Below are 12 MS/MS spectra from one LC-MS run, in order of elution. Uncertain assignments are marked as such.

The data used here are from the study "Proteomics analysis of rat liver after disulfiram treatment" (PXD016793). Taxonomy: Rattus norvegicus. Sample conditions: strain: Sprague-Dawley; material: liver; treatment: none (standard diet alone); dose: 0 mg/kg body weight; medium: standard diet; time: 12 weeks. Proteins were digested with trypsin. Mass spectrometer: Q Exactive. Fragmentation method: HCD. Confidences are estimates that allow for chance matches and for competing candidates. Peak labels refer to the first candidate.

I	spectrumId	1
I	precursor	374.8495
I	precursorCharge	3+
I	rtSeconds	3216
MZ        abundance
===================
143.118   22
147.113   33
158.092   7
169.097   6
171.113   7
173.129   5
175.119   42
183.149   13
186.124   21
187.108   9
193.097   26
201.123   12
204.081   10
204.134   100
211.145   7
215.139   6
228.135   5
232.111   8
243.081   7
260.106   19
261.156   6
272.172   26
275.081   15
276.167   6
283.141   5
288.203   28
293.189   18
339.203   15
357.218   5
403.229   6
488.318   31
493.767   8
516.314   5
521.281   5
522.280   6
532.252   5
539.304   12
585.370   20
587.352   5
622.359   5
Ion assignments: 158.092 y1-NH3, 175.119 y1, 193.097 a2, 522.280 y4-NH3, 539.304 y4
Sequence: GYESFGIH(+57.02)R [35%]

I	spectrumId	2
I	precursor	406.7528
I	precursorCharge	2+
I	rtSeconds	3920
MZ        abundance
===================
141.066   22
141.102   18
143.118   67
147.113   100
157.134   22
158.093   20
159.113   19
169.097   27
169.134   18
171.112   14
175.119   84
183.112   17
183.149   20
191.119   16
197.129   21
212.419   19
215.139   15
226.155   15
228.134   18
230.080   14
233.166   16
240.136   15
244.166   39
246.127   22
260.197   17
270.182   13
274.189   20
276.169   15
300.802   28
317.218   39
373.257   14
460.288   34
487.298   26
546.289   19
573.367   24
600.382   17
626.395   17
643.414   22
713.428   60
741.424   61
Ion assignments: 141.102 a2, 158.093 y1-NH3, 169.097 b2, 175.119 y1, 240.136 b3, 274.189 y2, 373.257 y3, 460.288 y4, 573.367 y5, 626.395 y6-H2O, 713.428 y7
Sequence: VS(-18.01)ALSVVR [80%]

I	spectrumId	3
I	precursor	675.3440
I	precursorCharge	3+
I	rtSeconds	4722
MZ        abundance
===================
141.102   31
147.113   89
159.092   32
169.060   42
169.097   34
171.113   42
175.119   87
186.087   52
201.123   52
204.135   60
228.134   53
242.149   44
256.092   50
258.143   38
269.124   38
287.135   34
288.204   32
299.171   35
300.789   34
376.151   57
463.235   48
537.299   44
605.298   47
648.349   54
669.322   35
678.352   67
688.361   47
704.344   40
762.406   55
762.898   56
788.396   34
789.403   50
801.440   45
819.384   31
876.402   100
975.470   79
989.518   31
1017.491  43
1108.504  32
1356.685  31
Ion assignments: 147.113 y1, 171.113 b2, 258.143 y2-NH3, 299.171 b3, 537.299 y4, 669.322 b7, 678.352 y11++, 762.406 y13++, 989.518 b10-H2O, 1017.491 y8
Sequence: LGQSDPAPLQHQ(+0.98)VDVYQK [60%] / LGQSDPAPLQHQVDVYQ(+0.98)K [10%]

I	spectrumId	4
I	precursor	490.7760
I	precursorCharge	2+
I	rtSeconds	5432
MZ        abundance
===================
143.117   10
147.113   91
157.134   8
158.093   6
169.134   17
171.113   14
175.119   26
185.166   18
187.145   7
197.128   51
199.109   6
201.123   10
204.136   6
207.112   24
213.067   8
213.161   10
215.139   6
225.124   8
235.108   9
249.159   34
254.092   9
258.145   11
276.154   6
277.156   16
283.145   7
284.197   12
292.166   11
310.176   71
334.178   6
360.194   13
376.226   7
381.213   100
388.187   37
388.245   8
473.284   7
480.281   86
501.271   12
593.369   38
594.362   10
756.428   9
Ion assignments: 143.117 int. VA-CO, 147.113 y1, 171.113 int. VA, 185.166 int. LV-CO, 197.128 a2, 207.112 b2-H2O, 213.161 int. LV, 225.124 b2, 235.108 int. AY, 249.159 int. LY-CO, 277.156 int. LY, 284.197 int. LVA, 292.166 y2-H2O, 310.176 y2, 334.178 int. VAY, 360.194 a3, 376.226 int. YLV, 381.213 y3, 388.187 b3, 480.281 y4, 501.271 b4, 593.369 y5, 756.428 y6
Sequence: (-18.01)-ELYLVAYK [75%]

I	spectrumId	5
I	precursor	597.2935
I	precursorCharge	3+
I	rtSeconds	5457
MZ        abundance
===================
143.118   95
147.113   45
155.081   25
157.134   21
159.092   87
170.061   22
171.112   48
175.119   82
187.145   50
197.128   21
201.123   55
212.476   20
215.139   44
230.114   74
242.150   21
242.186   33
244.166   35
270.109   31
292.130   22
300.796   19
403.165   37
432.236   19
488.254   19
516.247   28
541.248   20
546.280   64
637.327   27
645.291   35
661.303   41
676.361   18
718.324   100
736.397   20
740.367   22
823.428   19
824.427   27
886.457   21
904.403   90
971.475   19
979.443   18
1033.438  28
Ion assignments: 159.092 imm. W, 175.119 y1, 242.186 b2, 403.165 int. PGTM(+15.99), 432.236 y3, 516.247 int. PGTM(+15.99)I, 546.280 y4, 645.291 int. PGTM(+15.99)IE, 661.303 y5, 718.324 y6, 886.457 b8, 904.403 y7, 1033.438 y8
Sequence: LKPGTM(+15.99)IEWGN(+0.98)NWAR [65%] / LKP(+15.99)GTMIEWGN(+0.98)NWAR [25%]
Source protein: Nipsnap homolog 1 (Nipsnap1, A0A8I6ALY8)
Species: Rattus norvegicus

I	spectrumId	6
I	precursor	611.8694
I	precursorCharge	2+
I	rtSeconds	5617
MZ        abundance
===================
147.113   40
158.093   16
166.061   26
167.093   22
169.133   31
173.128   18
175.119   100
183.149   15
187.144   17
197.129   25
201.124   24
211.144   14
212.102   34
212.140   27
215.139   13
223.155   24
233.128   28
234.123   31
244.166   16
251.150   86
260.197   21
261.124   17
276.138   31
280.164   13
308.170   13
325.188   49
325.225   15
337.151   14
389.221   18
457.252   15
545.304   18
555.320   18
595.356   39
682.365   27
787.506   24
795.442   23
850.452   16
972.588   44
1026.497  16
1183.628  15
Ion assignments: 147.113 y1, 223.155 a2, 251.150 b2, 260.197 y2, 308.170 b3, 325.188 int. QPV, 555.320 y10++, 787.506 y7, 850.452 b8, 972.588 y9
Sequence: LHGQPVAFLLK [99%]
PTMs: none
Calculated monoisotopic mass: 1221.7234 Da
Error: +0.7 ppm
Source protein: Arginase-1 (Arg1, P07824)
Species: Rattus norvegicus

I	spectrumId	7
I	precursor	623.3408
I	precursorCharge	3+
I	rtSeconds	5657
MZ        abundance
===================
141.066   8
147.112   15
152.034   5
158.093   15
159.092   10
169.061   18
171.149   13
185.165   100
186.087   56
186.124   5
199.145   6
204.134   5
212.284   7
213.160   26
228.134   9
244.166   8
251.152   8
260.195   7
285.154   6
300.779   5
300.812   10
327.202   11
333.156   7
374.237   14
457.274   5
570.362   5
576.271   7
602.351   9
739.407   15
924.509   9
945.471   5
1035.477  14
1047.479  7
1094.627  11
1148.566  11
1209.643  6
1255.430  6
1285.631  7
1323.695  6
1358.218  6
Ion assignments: 147.112 y1, 158.093 int. NA-CO, 185.165 a2, 186.087 int. NA, 213.160 b2, 228.134 int. IN, 251.152 int. HL, 260.195 y2, 327.202 b3, 333.156 int. NAF, 374.237 y3, 602.351 y5, 739.407 y6, 924.509 y7, 1094.627 y9, 1209.643 y10, 1323.695 y11
Sequence: VINAFNDGLK(+57.02)HLDNLK [75%]

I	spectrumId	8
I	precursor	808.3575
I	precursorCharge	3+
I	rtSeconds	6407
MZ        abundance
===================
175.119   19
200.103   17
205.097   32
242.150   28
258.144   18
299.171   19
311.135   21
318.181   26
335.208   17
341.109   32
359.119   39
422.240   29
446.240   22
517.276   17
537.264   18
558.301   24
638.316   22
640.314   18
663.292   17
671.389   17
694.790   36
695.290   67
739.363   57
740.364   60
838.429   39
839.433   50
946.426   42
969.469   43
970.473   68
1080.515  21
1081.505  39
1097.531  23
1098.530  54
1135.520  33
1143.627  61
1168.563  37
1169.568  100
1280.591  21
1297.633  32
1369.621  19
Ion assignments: 175.119 y1, 558.301 y5, 671.389 y6, 946.426 y16++
Sequence: GTNC(+57.02)VTSYLTDC(+57.02)ETQLSQAPR plus a sodium ion in place of a proton (+21.982 Da), site not determined [40%]

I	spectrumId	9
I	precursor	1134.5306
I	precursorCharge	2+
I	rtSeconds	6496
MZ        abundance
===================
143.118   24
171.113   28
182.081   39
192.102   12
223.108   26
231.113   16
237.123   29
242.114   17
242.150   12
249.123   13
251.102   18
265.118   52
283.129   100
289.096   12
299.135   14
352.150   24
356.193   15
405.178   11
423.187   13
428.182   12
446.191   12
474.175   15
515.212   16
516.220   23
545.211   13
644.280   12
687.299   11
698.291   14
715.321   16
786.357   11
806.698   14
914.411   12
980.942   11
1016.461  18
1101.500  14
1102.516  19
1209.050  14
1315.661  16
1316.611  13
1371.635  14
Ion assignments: no ion series assigned
Sequence: not identified

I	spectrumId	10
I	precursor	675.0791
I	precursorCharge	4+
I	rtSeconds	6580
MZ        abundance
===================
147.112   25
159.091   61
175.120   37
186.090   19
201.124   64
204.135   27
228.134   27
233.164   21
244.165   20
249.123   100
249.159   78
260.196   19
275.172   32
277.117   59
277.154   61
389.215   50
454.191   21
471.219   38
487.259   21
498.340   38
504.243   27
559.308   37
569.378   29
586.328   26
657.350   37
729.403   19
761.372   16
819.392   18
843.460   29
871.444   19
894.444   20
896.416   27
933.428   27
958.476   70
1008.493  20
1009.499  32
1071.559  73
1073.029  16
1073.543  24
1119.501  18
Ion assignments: 175.120 y1, 249.123 a2, 277.117 b2, 894.444 y14++, 1008.493 y16++
Sequence: FEFEQDLSEKLSEQELEFHRR at M+1 [55%]

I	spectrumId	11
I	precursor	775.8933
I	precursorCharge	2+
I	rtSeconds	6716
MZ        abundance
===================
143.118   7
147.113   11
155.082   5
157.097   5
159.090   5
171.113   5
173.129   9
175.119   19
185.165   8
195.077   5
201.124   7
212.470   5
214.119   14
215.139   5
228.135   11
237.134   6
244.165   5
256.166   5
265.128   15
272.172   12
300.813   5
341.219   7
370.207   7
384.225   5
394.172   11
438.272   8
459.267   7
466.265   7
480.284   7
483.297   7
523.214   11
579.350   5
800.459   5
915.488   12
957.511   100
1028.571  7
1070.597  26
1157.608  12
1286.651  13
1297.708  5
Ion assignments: 175.119 y1, 237.134 a2, 265.128 b2, 394.172 b3, 459.267 y4, 523.214 b4, 800.459 y7, 915.488 y8, 1028.571 y9, 1157.608 y10, 1286.651 y11
Sequence: (+27.99)-VHEEIDEVIGQVR [85%]
PTMs: formylation on the N-terminus
Calculated monoisotopic mass: 1549.7736 Da
Error: -1.0 ppm

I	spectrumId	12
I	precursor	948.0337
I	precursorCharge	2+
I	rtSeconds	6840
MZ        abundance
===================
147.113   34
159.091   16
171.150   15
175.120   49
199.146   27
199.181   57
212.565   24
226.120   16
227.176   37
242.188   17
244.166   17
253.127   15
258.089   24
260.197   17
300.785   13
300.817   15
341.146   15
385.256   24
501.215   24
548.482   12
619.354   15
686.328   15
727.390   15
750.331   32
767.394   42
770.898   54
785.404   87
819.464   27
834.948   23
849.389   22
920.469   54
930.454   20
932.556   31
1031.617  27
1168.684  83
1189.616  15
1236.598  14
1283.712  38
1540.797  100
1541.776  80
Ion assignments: 175.120 y1, 199.181 a2, 227.176 b2, 242.188 int. IK, 258.089 int. PC(+57.02), 385.256 y3, 501.215 int. KPC(+57.02)N(+0.98), 619.354 y5, 727.390 b6, 770.898 y13++, 819.464 y7, 834.948 y14++, 932.556 y8, 1031.617 y9, 1168.684 y10, 1283.712 y11, 1540.797 y13
Sequence: IIKPC(+57.02)N(+0.98)HVLSLSFPIR [99%]
PTMs: carbamidomethylation on C5 and deamidation on N6
Calculated monoisotopic mass: 1894.0499 Da
Error: +1.6 ppm
Source protein: Glutamate dehydrogenase 1, mitochondrial (Glud1, P10860)
Species: Rattus norvegicus